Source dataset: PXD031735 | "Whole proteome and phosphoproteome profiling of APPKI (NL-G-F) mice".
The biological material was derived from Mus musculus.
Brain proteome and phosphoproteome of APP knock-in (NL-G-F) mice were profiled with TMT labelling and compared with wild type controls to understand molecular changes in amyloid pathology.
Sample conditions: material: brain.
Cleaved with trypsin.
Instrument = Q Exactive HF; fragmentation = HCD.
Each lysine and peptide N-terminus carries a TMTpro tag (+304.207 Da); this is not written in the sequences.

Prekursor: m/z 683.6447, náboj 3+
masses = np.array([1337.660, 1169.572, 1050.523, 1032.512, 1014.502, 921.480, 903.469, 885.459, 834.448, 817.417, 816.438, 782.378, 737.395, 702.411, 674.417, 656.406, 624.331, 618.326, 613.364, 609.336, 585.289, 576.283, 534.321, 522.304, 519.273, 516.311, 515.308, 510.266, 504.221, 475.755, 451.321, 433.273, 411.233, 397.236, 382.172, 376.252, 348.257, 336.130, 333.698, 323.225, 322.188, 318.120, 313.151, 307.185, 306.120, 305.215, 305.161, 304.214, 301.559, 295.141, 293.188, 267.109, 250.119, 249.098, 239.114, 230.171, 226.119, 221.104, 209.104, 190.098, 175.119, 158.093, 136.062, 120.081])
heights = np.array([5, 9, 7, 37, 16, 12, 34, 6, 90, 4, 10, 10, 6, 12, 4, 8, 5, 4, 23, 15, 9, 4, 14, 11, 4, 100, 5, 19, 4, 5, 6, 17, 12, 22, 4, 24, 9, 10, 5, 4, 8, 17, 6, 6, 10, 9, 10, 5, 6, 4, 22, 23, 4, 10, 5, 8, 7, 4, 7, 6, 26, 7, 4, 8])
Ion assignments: 175.119 y1, 322.188 y2, 522.304 y4, 609.336 y5, 737.395 y6, 834.448 y7, 376.252 b1, 433.273 b2, 782.378 b5, 158.093 y1-17, 305.161 y2-17, 816.438 y7-18, 817.417 y7-17, 903.469 y8-98, 1032.512 y9-98, 1169.572 y10-98, 585.289 y10-98(2+), 1337.660 y12-98, 516.311 b3-98, 613.364 b4-98, 411.233 b6-98(2+), 475.755 b7-98(2+), 348.257 a1, 209.104 int AH, 226.119 int PQ, 239.114 int HE-28, 249.098 int HE-18, 267.109 int HE, 295.141 int PQS-18, 313.151 int PQS, 120.081 immonium F, 305.215 tag ion
Putative IDs:
1. AGT[Phospho]PAHES[Phospho]PQSSIFR - very high
Modified residues: phosphorylation on T3 and phosphorylation on S8
Bonds covered: 9 of 14
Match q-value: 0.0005
Neutral mass: 2047.912 Da
Order taken from the database: T3-A5, H6-S8, S12-I13